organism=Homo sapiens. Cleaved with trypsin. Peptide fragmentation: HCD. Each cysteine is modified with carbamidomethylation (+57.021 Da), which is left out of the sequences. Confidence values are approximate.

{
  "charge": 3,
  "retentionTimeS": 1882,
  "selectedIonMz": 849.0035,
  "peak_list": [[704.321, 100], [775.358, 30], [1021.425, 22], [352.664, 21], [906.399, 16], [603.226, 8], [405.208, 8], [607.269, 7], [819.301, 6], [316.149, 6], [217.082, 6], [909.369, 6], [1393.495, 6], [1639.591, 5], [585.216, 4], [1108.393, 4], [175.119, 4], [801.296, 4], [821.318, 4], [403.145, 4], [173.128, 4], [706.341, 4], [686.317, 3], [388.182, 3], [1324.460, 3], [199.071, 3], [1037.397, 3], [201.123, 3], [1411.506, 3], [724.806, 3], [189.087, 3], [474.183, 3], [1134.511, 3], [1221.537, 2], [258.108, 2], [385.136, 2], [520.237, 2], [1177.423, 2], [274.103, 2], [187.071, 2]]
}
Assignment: SEGEAESESSDSESLDMAPSDTER
Confidence in the match: firm, 99%
Not ruled out: none close
Molecular formula: C97H153N27O51S; Mass error: -1.7 ppm; Source protein: H2.0-like homeobox protein (HLX, Q14774); Protein positions: 370-393; Taxon: Homo sapiens; Observed mass: 2543.989 Da
Identified fragments:
  173.128 internal SL-CO
  175.119 y1
  187.071 internal EG
  189.087 a2
  199.071 b2-H2O
  201.123 internal SL
  217.082 b2
  258.108 internal GEA
  274.103 b3
  316.149 internal SLD
  352.664 y6++
  385.136 b4-H2O
  388.182 y7++
  403.145 b4
  405.208 y3
  474.183 b5
  520.237 y4
  585.216 b6-H2O
  603.226 b6
  607.269 y5
  686.317 y6-H2O
  704.321 y6
  775.358 y7
  801.296 b8-H2O
  819.301 b8
  906.399 y8
  1021.425 y9
  1108.393 b11
  1134.511 y10
  1177.423 b12-H2O
  1221.537 y11
  1324.460 b13
  1393.495 b14-H2O
  1411.506 b14